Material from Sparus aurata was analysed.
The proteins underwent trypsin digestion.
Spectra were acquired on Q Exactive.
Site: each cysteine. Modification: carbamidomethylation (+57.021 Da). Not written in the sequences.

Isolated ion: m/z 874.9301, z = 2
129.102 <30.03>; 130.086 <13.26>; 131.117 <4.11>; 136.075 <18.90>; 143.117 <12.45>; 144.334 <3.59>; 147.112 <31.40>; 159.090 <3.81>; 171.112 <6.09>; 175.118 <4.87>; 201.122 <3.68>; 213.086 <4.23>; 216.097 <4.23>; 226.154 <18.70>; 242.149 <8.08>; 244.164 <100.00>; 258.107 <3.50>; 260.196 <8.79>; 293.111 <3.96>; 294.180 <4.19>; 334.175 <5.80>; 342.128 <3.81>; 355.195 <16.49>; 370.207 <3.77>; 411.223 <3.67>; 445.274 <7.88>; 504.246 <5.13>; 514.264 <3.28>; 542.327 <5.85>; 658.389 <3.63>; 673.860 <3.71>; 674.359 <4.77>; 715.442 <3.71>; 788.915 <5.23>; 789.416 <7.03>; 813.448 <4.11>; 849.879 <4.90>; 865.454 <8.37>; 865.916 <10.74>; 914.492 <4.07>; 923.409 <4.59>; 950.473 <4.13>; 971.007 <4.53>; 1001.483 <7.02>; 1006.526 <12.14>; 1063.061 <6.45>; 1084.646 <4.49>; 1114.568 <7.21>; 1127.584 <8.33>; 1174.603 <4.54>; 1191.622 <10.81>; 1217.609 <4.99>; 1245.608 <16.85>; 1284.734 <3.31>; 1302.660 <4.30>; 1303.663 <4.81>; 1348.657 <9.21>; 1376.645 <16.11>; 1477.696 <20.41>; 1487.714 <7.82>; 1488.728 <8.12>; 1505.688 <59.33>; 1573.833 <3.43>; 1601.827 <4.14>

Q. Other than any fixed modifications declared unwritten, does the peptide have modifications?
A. No reportable modification.

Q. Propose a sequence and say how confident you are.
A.
  EASDLLRSELMMEPK (99%)

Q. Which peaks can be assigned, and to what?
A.
147.112  y1
244.164  y2
504.246  y4
673.860  y11 2+
1001.483  b9
1114.568  b10
1245.608  b11
1376.645  b12
1505.688  b13
129.102  y1-H2O
130.086  y1-NH3
226.154  y2-H2O
355.195  y3-H2O
1217.609  a11
1348.657  a12
1477.696  a13
865.916  parent-H2O 2+
674.359  y11 2+ M+1

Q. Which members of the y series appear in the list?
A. y1, y2, y4 and y11.

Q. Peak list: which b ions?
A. b9, b10, b11, b12 and b13.

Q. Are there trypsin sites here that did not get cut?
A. Missed sites: 1, after R7.

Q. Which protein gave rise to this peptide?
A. EF-hand domain-containing protein (A0A671W847), residues 32 to 46.